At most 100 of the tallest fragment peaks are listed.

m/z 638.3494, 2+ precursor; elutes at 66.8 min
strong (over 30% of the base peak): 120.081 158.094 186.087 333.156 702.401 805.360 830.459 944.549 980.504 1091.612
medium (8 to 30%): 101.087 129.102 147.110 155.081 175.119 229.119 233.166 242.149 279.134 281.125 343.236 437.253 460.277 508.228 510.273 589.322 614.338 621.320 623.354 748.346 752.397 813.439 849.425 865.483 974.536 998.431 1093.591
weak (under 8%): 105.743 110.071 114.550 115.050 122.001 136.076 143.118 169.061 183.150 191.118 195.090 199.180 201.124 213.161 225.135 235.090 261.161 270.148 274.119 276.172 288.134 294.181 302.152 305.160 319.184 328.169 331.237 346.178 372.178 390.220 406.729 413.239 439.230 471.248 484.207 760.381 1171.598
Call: NAFLQIEELAK (99%)
Mods: none
Molecular formula: C58H94N14O18
Theoretical neutral mass: 1274.6871 Da
Precursor mass error: -2.2 ppm
Matched intensity: 39%
Bond coverage: 8 of 10
Measured neutral mass: 1274.684 Da
Residues the ladder does not order: N1-A2, L9-A10
Annotation: Imm-F 120.081; a2 158.094; b3 333.156; y7 830.459; b2 186.087; y6 702.401; y7-NH3 813.439; y5 589.322; y1 147.110; y1-H2O 129.102; y4 460.277; y3 331.237; int. IEE 372.178; y7-H2O^2 406.729; y2-NH3 201.124; b2-NH3 169.061; a3 305.160

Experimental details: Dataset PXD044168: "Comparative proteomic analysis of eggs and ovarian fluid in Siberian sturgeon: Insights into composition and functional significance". This one is from Acipenser baerii. Proteins were digested with trypsin. The spectra were recorded on Orbitrap Exploris 480.